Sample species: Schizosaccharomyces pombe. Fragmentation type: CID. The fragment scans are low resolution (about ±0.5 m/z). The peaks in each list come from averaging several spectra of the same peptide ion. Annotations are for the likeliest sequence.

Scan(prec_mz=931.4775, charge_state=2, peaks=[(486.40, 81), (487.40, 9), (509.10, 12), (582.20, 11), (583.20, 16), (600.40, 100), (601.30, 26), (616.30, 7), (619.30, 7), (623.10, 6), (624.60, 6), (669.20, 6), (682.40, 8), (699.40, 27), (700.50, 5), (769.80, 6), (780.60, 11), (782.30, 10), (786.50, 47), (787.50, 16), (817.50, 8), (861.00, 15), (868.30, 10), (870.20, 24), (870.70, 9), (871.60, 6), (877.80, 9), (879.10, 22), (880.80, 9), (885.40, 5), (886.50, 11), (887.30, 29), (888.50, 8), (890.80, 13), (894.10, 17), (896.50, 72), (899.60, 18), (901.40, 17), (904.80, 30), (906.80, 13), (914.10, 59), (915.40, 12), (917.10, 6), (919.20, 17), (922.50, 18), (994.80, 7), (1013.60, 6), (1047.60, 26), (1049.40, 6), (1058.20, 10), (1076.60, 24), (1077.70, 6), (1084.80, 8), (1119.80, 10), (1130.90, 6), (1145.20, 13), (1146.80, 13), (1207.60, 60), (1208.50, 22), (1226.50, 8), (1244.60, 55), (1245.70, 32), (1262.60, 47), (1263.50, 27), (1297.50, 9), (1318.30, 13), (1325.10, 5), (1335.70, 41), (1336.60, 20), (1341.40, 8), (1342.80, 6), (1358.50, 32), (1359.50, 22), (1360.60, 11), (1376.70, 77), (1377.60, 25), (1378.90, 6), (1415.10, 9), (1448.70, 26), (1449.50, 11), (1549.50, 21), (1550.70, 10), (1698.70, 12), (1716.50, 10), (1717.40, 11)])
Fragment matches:
| m/z | ion |
|---|---|
| 486.40 | y4 |
| 600.40 | y5 +N |
| 699.40 | y6 +V |
| 786.50 | y7 +S |
| 1047.60 | y9 +NF |
| 1207.60 | y10 +C[+57.0215] |
| 1335.70 | y11 +Q |
| 1448.70 | y12 +L |
| 1076.60 | b10 |
| 1262.60 | b12 +SV |
| 1376.70 | b13 +N |
| 682.40 | y6-17 |
| 1244.60 | b12-18 |
| 922.50 | precursor-18^2 |
| 487.40 | y4 isotope |
| 601.30 | y5 isotope |
| 700.50 | y6 isotope |
| 787.50 | y7 isotope |
| 1077.70 | b10 isotope |
| 1208.50 | y10 isotope |
| 1245.70 | b12-18 isotope |
| 1263.50 | b12 isotope |
| 1336.60 | y11 isotope |
| 1377.60 | b13 isotope |
| 1449.50 | y12 isotope |
Putative peptide: AAGLTLQC[+57.0215]NFSVNPEIK (confidence 99%)
Mods: carbamidomethylation on C8
Formula: C81H132N22O26S
Intensity explained: 51%
Bond coverage: 8 of 16
Source protein: Pseudouridine-metabolizing bifunctional protein C1861.05 (SPBC1861.05, Q9USY1)
Organism: Schizosaccharomyces pombe